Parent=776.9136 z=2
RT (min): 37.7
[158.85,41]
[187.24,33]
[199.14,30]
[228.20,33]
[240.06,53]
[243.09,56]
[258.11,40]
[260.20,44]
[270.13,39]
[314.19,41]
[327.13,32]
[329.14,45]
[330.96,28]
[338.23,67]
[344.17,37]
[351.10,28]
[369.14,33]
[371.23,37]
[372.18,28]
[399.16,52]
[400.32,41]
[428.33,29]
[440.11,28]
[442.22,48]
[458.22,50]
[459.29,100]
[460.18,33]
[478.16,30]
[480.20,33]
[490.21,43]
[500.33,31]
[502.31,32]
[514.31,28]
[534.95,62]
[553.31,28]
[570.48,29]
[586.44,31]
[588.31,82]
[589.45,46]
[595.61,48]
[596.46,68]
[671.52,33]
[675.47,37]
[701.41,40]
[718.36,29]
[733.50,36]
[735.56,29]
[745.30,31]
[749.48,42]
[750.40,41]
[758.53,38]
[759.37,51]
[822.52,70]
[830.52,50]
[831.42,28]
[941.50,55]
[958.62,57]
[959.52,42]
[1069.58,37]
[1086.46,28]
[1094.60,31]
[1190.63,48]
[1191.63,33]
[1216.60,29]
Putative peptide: [-17.0265]-QLLEQQEIEAQIK
Conf.: 0.99
Modified residues: cyclisation to pyroglutamate on the N-terminus; Elemental formula: C68H113N17O24; Precursor error: -1.2 ppm; Cleavages seen: 8 of 12; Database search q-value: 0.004; Stretches of unproven order: Q1-L3, A10-Q11, I12-K13
Peak labels:
  260.20 y(2)
  459.29 y(4)
  588.31 y(5)
  701.41 y(6)
  351.10 y(6) 2+
  830.52 y(7)
  958.62 y(8)
  1086.46 y(9)
  338.23 b(3)
  1094.60 b(9)
  570.48 y(5)-H2O
  460.18 y(4) iso1
  831.42 y(7) iso1
  959.52 y(8) iso1

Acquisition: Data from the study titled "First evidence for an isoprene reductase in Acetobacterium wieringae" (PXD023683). The sample: organism: enrichment culture (Acetobacterium wieringae and Comamonas sp.); material: cells; medium: H2/bicarbonate minimal medium; treatment: no isoprene; time: 10 days. Enzyme used for proteolysis: trypsin. Note that the data were acquired on Orbitrap Fusion Lumos with HCD fragmentation. MS2 resolution: low (0.5 m/z tolerance).